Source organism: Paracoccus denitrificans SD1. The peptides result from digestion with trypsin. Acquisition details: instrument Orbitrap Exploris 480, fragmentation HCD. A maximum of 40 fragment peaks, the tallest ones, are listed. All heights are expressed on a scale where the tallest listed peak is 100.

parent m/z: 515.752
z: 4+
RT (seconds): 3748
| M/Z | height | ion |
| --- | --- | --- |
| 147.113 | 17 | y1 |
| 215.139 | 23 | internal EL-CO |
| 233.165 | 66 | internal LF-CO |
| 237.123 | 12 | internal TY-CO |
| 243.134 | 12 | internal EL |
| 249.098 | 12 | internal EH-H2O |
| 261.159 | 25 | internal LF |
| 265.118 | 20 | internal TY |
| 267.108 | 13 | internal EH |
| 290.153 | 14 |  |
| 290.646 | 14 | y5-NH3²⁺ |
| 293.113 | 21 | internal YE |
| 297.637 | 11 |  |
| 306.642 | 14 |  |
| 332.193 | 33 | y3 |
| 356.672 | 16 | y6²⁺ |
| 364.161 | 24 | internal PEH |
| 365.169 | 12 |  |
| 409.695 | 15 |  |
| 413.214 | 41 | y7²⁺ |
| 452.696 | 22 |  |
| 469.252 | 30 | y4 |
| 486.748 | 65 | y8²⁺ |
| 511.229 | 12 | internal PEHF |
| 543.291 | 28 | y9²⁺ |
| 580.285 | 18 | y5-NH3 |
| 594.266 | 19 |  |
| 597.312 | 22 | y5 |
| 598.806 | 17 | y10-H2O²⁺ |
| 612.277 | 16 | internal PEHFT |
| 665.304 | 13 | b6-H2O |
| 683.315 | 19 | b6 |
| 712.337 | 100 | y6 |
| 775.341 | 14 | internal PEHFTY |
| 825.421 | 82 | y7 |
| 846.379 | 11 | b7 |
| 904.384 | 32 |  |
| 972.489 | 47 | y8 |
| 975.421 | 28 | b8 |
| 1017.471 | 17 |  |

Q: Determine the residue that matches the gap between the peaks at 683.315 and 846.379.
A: The gap equals 163.064 and corresponds to tyrosine (Y), which has a residue mass of 163.063.

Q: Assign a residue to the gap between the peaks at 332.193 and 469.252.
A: The distance between the peaks is 137.059, which fits the residue mass of histidine (H), 137.059.

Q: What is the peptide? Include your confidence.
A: {"APEHFTYELFLDQHGQK": "99%"}

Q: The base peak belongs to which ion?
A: The signal at m/z 712.337 is annotated y6: the last 6 residues (DQHGQK), charge 1+.